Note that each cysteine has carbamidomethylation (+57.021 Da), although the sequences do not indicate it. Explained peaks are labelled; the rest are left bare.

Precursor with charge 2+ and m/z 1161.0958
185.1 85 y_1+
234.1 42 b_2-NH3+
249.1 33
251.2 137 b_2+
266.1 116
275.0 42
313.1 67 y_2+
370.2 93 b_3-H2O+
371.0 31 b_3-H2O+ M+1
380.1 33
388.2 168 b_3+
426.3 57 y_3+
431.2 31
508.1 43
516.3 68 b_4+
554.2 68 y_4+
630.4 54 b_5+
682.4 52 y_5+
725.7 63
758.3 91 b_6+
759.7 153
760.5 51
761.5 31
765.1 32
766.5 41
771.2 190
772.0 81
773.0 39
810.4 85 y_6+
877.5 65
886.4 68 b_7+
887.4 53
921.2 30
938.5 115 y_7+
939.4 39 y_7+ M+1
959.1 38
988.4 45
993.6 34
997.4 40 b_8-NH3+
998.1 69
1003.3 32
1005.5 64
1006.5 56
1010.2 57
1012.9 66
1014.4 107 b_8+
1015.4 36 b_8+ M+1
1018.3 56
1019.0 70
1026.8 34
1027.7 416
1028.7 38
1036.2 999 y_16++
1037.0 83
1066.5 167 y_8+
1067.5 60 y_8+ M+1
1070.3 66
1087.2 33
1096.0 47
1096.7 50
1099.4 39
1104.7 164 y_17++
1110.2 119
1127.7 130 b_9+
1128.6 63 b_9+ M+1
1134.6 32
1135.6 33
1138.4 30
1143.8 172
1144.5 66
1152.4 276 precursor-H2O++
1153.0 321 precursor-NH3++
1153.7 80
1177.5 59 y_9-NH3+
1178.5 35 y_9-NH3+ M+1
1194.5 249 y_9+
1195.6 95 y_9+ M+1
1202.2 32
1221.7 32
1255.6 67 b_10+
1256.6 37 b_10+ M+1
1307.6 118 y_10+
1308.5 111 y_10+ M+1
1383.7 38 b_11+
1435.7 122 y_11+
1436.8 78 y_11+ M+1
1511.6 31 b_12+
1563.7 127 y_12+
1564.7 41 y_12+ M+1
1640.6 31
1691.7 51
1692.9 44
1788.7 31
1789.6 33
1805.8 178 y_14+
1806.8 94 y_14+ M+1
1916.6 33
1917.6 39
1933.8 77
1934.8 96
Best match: LHHQNQQQIQQQQQQLQR[+10.0083] (confidence 0.99)
Source protein: Mediator of RNA polymerase II transcription subunit 15 (MED15, Q96RN5)
Order taken from the database: none

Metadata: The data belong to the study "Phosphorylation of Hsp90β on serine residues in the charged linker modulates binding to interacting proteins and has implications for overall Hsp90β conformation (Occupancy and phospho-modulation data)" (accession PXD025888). The biological source of the sample is Homo sapiens. Instrument used: Orbitrap Fusion. Fragment tolerance: 0.5 m/z.